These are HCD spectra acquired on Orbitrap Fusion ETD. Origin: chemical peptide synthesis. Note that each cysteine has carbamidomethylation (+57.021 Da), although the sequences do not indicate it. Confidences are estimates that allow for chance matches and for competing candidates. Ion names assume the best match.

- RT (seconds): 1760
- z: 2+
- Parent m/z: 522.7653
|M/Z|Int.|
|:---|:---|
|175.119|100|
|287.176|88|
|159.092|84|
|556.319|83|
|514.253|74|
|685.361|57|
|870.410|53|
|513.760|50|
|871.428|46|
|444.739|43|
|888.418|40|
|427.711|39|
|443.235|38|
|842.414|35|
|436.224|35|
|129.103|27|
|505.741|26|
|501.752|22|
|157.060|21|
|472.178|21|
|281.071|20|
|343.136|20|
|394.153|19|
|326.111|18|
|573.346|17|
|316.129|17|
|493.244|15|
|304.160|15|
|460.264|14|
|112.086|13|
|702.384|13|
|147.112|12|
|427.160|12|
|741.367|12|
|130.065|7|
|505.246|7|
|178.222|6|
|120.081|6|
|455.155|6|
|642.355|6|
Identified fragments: R-17 immonium = 112.09, b1 = 157.06, W immonium = 159.09, y1 = 175.12, y4^2 = 287.18, y2 = 304.16, int(WE) = 316.13, b2-17 = 326.11, b2 = 343.14, y6-17^2 = 436.22, y3-17 = 443.24, y6^2 = 444.74, b3-17 = 455.16, y3 = 460.26, b3 = 472.18, prec-18^2 = 513.76, prec-17^2 = 514.25, y4-17 = 556.32, y4 = 573.35, y5-17 = 685.36, y5 = 702.38, b5 = 741.37, a6 = 842.41, b6 = 870.41
Top hit: [Acetyl]-NWEIRER, likely